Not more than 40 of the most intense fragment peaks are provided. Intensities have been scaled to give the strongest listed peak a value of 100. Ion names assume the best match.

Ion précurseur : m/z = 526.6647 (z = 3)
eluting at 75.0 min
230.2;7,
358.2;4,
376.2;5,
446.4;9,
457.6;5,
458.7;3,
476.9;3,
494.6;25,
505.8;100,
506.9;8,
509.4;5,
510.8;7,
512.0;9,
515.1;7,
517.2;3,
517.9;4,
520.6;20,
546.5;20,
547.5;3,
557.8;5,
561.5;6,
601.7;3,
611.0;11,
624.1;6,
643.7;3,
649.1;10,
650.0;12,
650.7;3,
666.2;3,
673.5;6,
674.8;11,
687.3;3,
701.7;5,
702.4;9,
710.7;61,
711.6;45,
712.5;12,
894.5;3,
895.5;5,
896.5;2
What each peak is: b1 = 358.2, y1 = 376.2, y4(2+) = 446.4, y5(2+) = 510.8, parent-H2O(3+) = 520.6, y6(2+) = 561.5, y7(2+) = 611.0, b4 = 687.3
Best hit: (+229.16)-QVTEGTK(+229.16)K(+229.16), moderate, 80%
Measured neutral mass: 1576.972 Da

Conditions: Sampled organism(s): Rattus norvegicus. Rats were fed a choline-deficient L-amino acid-defined (CDAA) diet with cholesterol to induce NASH or a choline-supplemented (CSAA) control diet, and liver and plasma were profiled by TMT proteomics at 12 weeks to find fibrosis-predictive plasma biomarkers. Healthy and diseased animals were distributed equally across TMT plexes, and the results were integrated with liver RNA-Seq and histology. Sample details: strain: Han Wistar (RjHan:WI); time: 12 weeks on diet; diet: CDAA and CSAA animals mixed in one TMT plex. The digest was prepared with trypsin. Instrument = Orbitrap Fusion Lumos; fragmentation = CID. Fragment m/z values are accurate only to about 0.5.